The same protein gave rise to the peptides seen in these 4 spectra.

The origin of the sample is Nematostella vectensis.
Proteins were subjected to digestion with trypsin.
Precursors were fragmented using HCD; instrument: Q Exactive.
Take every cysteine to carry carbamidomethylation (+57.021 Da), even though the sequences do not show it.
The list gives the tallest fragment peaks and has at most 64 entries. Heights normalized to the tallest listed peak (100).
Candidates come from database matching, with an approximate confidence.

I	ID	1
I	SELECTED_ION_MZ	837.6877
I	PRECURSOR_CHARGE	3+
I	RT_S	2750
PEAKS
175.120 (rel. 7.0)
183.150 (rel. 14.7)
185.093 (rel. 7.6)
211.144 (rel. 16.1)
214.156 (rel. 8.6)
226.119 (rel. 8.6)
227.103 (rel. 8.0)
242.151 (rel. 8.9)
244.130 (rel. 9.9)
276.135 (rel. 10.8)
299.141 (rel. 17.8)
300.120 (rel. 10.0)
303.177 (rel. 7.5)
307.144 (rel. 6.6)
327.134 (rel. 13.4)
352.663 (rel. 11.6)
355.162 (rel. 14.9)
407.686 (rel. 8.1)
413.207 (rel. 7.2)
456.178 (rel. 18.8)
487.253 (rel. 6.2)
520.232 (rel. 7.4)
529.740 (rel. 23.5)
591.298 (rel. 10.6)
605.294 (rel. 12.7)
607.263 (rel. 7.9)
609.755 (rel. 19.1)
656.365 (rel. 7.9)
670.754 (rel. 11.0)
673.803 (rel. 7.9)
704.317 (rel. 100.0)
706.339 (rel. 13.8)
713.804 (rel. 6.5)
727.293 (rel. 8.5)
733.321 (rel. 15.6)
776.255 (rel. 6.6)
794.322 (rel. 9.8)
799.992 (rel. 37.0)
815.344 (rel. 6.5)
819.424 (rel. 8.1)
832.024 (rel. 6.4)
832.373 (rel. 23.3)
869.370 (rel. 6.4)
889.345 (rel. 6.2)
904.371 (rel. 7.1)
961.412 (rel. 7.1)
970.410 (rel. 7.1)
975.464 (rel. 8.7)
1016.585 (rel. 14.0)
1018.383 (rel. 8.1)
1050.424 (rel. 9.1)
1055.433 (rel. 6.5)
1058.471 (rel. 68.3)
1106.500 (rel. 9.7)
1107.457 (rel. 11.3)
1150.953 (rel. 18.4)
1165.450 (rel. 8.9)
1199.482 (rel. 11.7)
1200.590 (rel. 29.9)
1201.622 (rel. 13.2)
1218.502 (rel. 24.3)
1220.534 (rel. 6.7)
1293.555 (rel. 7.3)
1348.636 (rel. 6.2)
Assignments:
m/z 175.120: y(1)
m/z 183.150: a(2)
m/z 185.093: int. PS
m/z 211.144: b(2)
m/z 226.119: int. QP
m/z 227.103: int. PE
m/z 300.120: int. PSD
m/z 303.177: y(3)
m/z 352.663: y(7)^2
m/z 355.162: int. PEQ
m/z 407.686: y(8)-H2O^2
m/z 413.207: b(4)
m/z 520.232: y(5)
m/z 529.740: y(10)^2
m/z 607.263: y(6)
m/z 609.755: y(11)^2
m/z 673.803: y(12)^2
m/z 704.317: y(7)
m/z 727.293: b(12)^2
m/z 799.992: y(21)^3
m/z 815.344: y(8)-NH3
m/z 832.373: y(8)
m/z 869.370: y(15)^2
m/z 889.345: b(8)
m/z 904.371: b(15)^2
m/z 961.412: y(9)
m/z 1018.383: b(9)
m/z 1058.471: y(10)
m/z 1150.953: y(20)^2
m/z 1165.450: b(10)
m/z 1199.482: y(21)^2
m/z 1218.502: y(11)
m/z 1293.555: b(11)
Assignment: IPSDCSNDEFKCPEQPSGCAGR (99%)

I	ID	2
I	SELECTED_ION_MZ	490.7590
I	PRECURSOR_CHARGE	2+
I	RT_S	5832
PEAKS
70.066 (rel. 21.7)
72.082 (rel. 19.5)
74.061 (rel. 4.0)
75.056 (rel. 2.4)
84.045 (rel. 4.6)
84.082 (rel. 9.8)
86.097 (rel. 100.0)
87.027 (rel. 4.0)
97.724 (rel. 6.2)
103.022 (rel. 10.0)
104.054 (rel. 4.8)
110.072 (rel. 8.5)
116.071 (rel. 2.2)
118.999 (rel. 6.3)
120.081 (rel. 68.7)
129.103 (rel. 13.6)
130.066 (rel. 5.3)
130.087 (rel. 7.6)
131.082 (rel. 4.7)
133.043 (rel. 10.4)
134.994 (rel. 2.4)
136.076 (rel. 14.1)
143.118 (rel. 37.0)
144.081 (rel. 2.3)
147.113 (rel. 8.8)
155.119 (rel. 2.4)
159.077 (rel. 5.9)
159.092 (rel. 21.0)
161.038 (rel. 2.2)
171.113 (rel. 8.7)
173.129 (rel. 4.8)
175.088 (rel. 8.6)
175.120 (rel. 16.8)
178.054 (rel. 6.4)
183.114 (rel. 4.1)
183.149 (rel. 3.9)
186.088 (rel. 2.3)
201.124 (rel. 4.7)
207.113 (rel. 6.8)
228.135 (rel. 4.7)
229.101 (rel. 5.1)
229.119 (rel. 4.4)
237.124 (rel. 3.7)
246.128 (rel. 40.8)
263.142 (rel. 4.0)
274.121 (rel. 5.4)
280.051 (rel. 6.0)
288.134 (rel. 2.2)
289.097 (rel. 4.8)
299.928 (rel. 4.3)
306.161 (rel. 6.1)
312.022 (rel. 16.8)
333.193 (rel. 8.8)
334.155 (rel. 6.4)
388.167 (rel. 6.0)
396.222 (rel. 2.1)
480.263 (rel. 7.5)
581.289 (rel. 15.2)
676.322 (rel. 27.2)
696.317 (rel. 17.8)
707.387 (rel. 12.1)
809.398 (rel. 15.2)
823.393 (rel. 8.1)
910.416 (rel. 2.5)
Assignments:
m/z 84.082: immonium K-NH3
m/z 86.097: immonium L/I
m/z 120.081: immonium F
m/z 129.103: y(1)-H2O
m/z 130.087: y(1)-NH3
m/z 133.043: a(1)
m/z 147.113: y(1)
m/z 159.092: immonium W
m/z 228.135: int. IN
m/z 246.128: a(2)
m/z 274.121: b(2)
m/z 306.161: int. FW-CO
m/z 333.193: y(2)
m/z 334.155: int. FW
m/z 388.167: b(3)
m/z 480.263: y(3)
m/z 707.387: y(5)
Assignment: CINIFWK (98%)

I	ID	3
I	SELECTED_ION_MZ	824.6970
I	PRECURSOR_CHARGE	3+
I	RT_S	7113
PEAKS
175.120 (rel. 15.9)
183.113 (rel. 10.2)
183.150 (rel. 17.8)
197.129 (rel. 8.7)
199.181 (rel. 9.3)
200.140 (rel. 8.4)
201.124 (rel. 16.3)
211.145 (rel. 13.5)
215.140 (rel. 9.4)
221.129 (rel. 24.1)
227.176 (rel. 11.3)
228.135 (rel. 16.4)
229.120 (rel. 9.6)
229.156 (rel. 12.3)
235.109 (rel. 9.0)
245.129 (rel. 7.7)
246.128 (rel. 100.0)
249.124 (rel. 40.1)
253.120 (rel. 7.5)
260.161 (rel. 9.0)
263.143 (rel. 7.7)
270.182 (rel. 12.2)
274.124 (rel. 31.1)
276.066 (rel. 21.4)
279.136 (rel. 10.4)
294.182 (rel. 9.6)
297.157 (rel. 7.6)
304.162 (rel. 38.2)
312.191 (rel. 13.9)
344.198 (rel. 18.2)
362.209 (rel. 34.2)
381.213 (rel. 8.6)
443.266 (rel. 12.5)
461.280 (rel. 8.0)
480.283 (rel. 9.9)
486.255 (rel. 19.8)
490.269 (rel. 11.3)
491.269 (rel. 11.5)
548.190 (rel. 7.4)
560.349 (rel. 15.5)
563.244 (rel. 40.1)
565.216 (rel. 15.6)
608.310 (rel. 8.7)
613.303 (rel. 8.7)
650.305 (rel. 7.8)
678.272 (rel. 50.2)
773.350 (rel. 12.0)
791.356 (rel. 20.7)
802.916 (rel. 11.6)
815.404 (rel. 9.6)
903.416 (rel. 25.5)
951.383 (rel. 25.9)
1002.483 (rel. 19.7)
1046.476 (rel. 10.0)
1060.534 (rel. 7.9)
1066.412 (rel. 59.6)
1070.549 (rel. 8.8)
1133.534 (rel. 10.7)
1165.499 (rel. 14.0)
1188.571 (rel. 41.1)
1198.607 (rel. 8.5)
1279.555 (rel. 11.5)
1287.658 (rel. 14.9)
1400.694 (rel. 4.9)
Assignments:
m/z 175.120: y(1)
m/z 246.128: a(2)
m/z 274.124: b(2)
m/z 294.182: int. PLT-H2O
m/z 304.162: y(2)
m/z 312.191: int. PLT
m/z 563.244: y(5)
m/z 678.272: y(6)
m/z 773.350: y(7)-H2O
m/z 791.356: y(7)
m/z 951.383: y(8)
m/z 1046.476: b(9)
m/z 1066.412: y(9)
m/z 1165.499: y(10)
Assignment: CIPLTSVCDFNVDCLDGSDER (99%)

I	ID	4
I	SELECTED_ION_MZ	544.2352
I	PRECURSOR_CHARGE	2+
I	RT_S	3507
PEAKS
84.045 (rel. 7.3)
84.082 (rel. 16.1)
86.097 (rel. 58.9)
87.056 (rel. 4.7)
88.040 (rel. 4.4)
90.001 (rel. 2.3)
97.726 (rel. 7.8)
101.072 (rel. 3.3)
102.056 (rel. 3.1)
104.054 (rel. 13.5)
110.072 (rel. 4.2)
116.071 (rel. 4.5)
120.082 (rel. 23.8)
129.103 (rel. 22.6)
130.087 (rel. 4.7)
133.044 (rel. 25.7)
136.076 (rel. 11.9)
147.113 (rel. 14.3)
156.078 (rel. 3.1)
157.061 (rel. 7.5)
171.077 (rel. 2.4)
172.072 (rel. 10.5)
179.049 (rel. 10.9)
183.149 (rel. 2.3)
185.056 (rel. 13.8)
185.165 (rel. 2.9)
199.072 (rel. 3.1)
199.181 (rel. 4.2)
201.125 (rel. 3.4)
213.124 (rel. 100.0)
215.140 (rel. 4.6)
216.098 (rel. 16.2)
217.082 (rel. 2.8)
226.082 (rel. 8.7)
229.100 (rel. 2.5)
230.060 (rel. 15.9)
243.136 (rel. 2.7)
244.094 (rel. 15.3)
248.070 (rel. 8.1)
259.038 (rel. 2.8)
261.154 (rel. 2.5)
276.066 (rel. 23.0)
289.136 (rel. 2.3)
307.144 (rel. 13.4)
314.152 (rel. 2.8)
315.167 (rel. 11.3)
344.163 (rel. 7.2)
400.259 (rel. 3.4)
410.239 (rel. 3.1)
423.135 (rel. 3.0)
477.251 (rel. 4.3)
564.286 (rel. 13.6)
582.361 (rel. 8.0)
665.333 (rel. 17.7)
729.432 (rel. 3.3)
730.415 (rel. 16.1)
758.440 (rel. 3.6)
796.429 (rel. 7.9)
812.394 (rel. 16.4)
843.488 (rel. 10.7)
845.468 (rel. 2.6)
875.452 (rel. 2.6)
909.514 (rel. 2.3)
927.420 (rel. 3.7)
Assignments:
m/z 84.082: immonium K-NH3
m/z 86.097: immonium L/I
m/z 88.040: immonium D
m/z 120.082: immonium F
m/z 129.103: y(1)-H2O
m/z 130.087: y(1)-NH3
m/z 133.044: a(1)
m/z 147.113: y(1)
m/z 248.070: a(2)
m/z 276.066: b(2)
m/z 289.136: y(2)-H2O
m/z 307.144: y(2)
m/z 423.135: b(3)
m/z 477.251: y(4)
m/z 564.286: y(5)
m/z 665.333: y(6)
m/z 812.394: y(7)
m/z 927.420: y(8)
Assignment: CDFTSGLCK (99%)

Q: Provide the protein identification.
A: MAM and LDL-receptor class A domain-containing protein (NEMVEDRAFT_v1g239043, A7RL31).